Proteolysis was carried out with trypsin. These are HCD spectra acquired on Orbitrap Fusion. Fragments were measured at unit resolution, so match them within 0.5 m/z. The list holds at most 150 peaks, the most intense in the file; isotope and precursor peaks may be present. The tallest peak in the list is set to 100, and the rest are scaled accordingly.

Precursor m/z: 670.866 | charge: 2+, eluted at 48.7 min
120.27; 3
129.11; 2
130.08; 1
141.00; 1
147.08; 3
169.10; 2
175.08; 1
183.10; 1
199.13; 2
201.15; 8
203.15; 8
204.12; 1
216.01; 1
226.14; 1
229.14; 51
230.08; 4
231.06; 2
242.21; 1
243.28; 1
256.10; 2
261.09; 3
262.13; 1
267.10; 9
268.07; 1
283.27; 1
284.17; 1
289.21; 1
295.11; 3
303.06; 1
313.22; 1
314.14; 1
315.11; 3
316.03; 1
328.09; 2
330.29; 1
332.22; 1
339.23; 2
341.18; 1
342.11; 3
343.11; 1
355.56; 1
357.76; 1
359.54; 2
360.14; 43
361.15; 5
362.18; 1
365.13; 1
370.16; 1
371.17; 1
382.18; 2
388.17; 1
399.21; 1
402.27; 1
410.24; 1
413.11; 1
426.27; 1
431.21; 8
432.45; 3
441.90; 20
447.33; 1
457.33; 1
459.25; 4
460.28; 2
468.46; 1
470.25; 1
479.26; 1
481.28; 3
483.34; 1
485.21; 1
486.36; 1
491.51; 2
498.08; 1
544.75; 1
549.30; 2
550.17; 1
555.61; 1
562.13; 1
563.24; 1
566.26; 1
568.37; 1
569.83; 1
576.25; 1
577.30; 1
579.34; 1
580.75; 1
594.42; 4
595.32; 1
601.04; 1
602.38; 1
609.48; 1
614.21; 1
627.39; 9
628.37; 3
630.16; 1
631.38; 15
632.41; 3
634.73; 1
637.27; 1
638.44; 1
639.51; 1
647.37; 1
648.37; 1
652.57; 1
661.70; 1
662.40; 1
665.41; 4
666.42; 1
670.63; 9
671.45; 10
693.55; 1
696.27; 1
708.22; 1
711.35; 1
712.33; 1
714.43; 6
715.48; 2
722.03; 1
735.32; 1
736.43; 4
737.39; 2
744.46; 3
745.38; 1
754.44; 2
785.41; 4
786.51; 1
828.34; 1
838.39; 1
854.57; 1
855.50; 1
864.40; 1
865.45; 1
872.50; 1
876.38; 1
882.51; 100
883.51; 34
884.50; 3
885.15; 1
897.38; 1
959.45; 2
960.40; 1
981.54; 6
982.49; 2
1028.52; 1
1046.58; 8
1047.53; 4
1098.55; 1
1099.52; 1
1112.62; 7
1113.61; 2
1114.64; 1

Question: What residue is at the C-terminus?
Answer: K = lysine.

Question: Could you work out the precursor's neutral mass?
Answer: 1339.717 Da, from (m/z − 1.00728) × 2.

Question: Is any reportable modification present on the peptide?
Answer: No modifications to list.

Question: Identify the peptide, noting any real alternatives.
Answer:
* VEMVPASPQLAAK, probability 0.99

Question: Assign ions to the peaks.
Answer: 129.11 [y1-H2O]; 147.08 [y1]; 201.15 [a2 or y2-NH3]; 229.14 [b2]; 342.11 [b3-H2O]; 360.14 [b3]; 361.15 [b3 13C]; 431.21 [a4]; 441.90 [y9(2+)]; 459.25 [b4]; 460.28 [b4 13C]; 491.51 [y10(2+)]; 627.39 [y6]; 628.37 [y6 13C]; 785.41 [y8]; 786.51 [y8 13C]; 882.51 [y9]; 883.51 [y9 13C]; 981.54 [y10]; 982.49 [y10 13C]; 1112.62 [y11]; 1113.61 [y11 13C]

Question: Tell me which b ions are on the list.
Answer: b2, b3 and b4.

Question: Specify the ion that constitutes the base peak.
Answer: Peak m/z 882.51 -> y9: the last 9 residues (PASPQLAAK), charge 1+.

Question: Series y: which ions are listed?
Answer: y1, y6, y8, y9, y10 and y11.